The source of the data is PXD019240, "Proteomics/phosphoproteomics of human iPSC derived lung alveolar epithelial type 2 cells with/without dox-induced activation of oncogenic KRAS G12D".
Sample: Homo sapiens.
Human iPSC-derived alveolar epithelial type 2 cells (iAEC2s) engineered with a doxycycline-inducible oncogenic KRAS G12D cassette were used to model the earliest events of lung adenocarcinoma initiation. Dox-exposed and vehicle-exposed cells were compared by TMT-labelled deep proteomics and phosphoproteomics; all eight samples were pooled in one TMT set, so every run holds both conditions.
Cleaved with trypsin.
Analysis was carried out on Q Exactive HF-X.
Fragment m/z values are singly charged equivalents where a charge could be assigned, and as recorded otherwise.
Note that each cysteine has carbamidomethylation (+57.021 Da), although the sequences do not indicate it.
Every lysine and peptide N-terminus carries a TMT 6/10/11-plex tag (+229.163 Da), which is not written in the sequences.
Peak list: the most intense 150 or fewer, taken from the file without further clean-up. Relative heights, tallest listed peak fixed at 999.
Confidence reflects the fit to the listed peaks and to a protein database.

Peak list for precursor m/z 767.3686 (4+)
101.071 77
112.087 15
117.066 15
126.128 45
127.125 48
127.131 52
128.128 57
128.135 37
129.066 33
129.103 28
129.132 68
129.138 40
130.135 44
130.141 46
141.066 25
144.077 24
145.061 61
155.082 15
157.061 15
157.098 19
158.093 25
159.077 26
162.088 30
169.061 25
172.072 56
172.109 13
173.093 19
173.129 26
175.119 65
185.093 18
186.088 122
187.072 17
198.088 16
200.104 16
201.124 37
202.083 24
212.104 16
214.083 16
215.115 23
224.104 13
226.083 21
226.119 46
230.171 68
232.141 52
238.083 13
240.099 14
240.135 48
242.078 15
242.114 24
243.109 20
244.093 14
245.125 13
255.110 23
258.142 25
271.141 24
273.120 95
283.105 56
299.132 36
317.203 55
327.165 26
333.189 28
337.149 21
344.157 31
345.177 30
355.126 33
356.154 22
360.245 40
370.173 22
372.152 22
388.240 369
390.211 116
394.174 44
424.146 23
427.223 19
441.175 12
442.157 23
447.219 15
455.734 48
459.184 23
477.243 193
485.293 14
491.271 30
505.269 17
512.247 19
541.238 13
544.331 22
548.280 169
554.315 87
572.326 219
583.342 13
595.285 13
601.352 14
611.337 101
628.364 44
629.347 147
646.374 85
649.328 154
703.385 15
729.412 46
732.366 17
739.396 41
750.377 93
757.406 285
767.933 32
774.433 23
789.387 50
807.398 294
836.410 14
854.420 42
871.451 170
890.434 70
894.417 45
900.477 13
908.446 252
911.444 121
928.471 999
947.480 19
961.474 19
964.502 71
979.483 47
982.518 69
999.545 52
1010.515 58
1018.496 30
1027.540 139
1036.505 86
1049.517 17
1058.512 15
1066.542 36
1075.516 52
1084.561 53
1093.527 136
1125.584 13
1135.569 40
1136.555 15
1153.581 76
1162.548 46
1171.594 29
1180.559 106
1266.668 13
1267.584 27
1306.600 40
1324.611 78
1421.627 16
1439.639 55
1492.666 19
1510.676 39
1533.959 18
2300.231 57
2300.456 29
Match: SAPSGQNGVGSLSGQADGSSGGATGTTASGTGR
Posterior probability: 99%
Could also be: n/a
Formula: C117[13C]4H201N40[15N]O52; Precursor mass error: +0.1 ppm; Intensity explained: 83%; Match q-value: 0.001; Source protein: Forkhead box protein P4 (FOXP4, Q8IVH2); Residues the ladder does not order: L12-Q15
Marked peaks: 928.471 (b8), 388.240 (b2), 807.398 (y9), 757.406 (b6), 908.446 (y10), 572.326 (b4), 477.243 (y5), 871.451 (b7), 548.280 (y6), 649.328 (y7), 629.347 (b5), 1027.540 (b9), 1093.527 (y13), 186.088 (GQ internal), 911.444 (b8-NH3), 390.211 (y4), 1180.559 (y14), 611.337 (b5-H2O), 273.120 (SGQ internal), 750.377 (y8), 554.315 (b4-H2O), 1036.505 (y12), 1324.611 (y16), 101.071 (immonium Q), 1153.581 (b11-H2O), 890.434 (y10-H2O), 129.132 (reporter ion), 230.171 (whole tag), 175.119 (y1), 145.061 (SG internal), 1010.515 (b9-NH3), 128.128 (reporter ion), 172.072 (NG internal), 317.203 (b1), 1439.639 (y17), 1084.561 (b10), 127.131 (reporter ion), 999.545 (a9), 1075.516 (y13-H2O), 232.141 (y2), 789.387 (y9-H2O), 127.125 (reporter ion), 979.483 (y11), 1162.548 (y14-H2O), 130.141 (reporter ion), 729.412 (a6), 126.128 (reporter ion), 130.135 (reporter ion), 854.420 (b7-NH3), 739.396 (b6-H2O), 1306.600 (y16-H2O), 129.138 (reporter ion), 360.245 (a2), 1510.676 (y18), 128.135 (reporter ion), 201.124 (SL internal), 1066.542 (b10-H2O), 129.066 (GA internal), 344.157 (SGQA internal), 345.177 (GSLS internal), 1018.496 (y12-H2O), 1171.594 (b11), 333.189 (y3), 129.103 (GV-CO internal), 1267.584 (y15), 173.129 (SL-CO internal), 159.077 (TG internal), 158.093 (y1-NH3), 141.066 (TG-H2O internal), 202.083 (SGG internal), 242.114 (PSG internal), 271.141 (NGV internal), 144.077 (NG-CO internal), 255.110 (SGQ-H2O internal), 215.115 (y2-NH3), 372.152 (GQAD internal), 544.331 (a4), 370.173 (PSGQ internal), 243.109 (QN internal), 157.098 (GV internal), 173.093 (AT internal), 961.474 (y11-H2O), 1492.666 (y18-H2O), 185.093 (PS internal), 187.072 (AD internal), 732.366 (y8-H2O), 200.104 (QA internal), 1421.627 (y17-H2O), 117.066 (SG-CO internal), 155.082 (AT-H2O internal), 112.087 (immonium R-NH3), 485.293 (b3), 244.093 (ADG internal), 601.352 (a5), 224.104 (PSG-H2O internal), 900.477 (a8), 172.109 (QA-CO internal), 541.238 (PSGQNG internal), 1266.668 (b12-H2O)